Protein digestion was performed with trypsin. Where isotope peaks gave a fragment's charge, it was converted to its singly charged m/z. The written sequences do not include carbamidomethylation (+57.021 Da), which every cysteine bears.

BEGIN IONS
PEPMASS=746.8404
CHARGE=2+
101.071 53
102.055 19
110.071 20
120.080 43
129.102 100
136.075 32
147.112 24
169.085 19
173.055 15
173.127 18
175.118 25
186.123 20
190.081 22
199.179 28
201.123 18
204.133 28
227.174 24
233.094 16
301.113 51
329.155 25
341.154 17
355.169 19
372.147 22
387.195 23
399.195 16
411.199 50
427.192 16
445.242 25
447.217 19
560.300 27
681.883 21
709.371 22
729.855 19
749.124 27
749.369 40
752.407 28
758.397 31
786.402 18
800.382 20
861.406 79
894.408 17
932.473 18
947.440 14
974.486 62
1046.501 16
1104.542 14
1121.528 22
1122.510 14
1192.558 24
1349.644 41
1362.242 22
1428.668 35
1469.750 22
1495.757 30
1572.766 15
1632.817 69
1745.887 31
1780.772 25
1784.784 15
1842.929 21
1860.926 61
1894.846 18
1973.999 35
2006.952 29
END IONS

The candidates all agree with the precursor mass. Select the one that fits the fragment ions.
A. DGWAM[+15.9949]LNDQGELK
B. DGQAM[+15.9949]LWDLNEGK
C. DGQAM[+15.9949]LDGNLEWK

It is B, DGQAM[+15.9949]LWDLNEGK. For the b and y ions, the match counts are 2 for A, 11 for B and 8 for C.

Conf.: 99%
What each peak is: 101.07 (imm(Q)), 102.06 (imm(E)), 129.10 (y1-H2O), 147.11 (y1), 173.06 (b2), 186.12 (y2-H2O), 204.13 (y2), 301.11 (b3), 372.15 (b4), 447.22 (y4), 560.30 (y5), 861.41 (y7), 974.49 (y8), 1121.53 (y9), 1192.56 (y10)